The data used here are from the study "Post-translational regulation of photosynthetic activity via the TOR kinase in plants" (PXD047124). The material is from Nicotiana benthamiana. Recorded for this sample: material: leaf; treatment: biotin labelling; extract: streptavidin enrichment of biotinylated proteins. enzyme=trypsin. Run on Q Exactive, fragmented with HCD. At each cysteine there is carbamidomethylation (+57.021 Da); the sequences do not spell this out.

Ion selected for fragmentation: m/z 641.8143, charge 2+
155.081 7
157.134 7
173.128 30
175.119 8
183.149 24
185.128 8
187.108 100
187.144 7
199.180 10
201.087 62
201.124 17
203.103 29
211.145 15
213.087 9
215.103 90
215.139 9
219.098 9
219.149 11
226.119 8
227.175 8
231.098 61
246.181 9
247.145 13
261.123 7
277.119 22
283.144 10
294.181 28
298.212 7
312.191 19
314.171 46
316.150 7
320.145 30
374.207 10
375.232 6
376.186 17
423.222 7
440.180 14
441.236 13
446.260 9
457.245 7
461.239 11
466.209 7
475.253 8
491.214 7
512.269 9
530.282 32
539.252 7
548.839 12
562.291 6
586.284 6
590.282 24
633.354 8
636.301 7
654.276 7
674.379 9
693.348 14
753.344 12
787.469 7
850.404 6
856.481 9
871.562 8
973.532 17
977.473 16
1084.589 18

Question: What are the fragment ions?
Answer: 219.098 = y2 +EA, 320.145 = y3 +T, 530.282 = y5 +PI, 693.348 = y6 +Y, 215.103 = b2 +DV, 314.171 = b3 +V, 461.239 = b4 +F, 590.282 = b5 +E, 753.344 = b6 +Y, 850.404 = b7 +P, 201.087 = y2-18, 512.269 = y5-18, 187.108 = a2, 183.149 = internal-PI-28, 187.144 = internal-IT-28, 203.103 = internal-TE-28, 211.145 = internal-PI, 213.087 = internal-TE-18, 215.139 = internal-IT, 219.149 = internal-VF-28, 231.098 = internal-TE, 247.145 = internal-VF, 261.123 = internal-YP, 277.119 = internal-FE, 294.181 = internal-PIT-18, 312.191 = internal-PIT, 374.207 = internal-YPI, 376.186 = internal-VFE, 440.180 = internal-FEY, 441.236 = internal-PITE, 475.253 = internal-VVFE, 539.252 = internal-VFEY

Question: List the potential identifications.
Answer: DVVFEYPITEA (prob. 99%)

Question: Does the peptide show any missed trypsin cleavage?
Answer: No, none.

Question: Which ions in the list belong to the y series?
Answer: y2, y3, y5 and y6.